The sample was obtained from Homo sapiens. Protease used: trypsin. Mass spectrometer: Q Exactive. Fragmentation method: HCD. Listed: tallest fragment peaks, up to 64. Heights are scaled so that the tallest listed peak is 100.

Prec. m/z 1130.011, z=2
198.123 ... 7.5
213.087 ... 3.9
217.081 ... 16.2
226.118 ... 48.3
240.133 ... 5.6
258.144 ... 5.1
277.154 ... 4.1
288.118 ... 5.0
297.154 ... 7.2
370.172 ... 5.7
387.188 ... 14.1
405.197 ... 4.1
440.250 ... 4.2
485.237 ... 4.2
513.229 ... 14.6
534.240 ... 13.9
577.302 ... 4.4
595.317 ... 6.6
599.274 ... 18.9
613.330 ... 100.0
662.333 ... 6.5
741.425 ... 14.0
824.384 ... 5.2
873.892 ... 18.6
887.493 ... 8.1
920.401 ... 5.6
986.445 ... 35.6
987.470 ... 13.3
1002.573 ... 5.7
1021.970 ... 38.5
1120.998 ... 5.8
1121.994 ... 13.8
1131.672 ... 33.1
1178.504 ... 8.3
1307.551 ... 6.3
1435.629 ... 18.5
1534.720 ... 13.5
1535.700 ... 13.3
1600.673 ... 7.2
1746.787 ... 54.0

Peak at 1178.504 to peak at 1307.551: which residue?
Observed 129.047, residue mass 129.043, matched to glutamate (E).

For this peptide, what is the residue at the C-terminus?
Lysine (K)

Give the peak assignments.
int PQ-CO at 198.123, int PD at 213.087, b2 at 217.081, int PQ at 226.118, y2-H2O at 258.144, b3 at 288.118, int APQ at 297.154, y3-H2O at 387.188, y3 at 405.197, int PDVK at 440.250, a5 at 485.237, b5 at 513.229, y4 at 534.240, y5 at 662.333, b8 at 824.384, y14^2 at 873.892, y16^2 at 986.445, y17^2 at 1021.970, parent-H2O^2 at 1120.998, y9 at 1178.504, y10 at 1307.551, y11 at 1435.629, y12 at 1534.720, y14 at 1746.787

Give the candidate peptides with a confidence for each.
#1 TDAPQPDVKEEEEEKEEEK, 0.99

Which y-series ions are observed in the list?
y3, y4, y5, y9, y10, y11, y12, y14, y16 and y17.